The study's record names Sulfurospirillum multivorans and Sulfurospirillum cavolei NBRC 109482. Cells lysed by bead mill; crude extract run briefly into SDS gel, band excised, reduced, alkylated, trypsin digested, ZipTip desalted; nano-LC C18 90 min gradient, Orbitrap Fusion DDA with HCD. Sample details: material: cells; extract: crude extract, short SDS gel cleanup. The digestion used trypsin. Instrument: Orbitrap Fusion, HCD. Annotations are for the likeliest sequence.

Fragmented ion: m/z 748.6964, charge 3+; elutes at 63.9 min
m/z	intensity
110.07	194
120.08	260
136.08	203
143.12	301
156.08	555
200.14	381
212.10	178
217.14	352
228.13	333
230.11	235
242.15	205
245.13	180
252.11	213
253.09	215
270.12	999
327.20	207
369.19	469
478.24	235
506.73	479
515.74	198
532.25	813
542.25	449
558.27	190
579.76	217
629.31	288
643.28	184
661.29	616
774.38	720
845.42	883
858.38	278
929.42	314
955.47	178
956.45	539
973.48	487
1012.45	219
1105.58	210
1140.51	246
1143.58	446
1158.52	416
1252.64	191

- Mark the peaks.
  y1 (156.08); y2 (270.12); y3 (369.19); y4 (532.25); y5 (661.29); y6 (774.38); y7 (845.42); y8 (973.48); y10 (1143.58); b2 (228.13); b3 (327.20); b5 (558.27); b6 (629.31); b9 (858.38); b10 (929.42); b13 (1158.52); y2-H2O (252.11); y2-NH3 (253.09); y5-H2O (643.28); y8-H2O (955.47); y8-NH3 (956.45); y8-H2O 2+ (478.24); b11-H2O (1012.45); b13-H2O (1140.51); a2 (200.14); internal GAT-H2O (212.10); internal GAT (230.11); internal IQ (242.15); imm. H (110.07); imm. Y (136.08)

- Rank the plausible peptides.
  QVVC[+57.0215]AAGDGATAGIQALEYVNH [99%]

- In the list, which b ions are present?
  b2, b3, b5, b6, b9, b10 and b13.

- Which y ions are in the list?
  y1, y2, y3, y4, y5, y6, y7, y8 and y10.

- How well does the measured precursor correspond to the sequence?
  m/z (calc) = 748.6953; error = +1.5 ppm.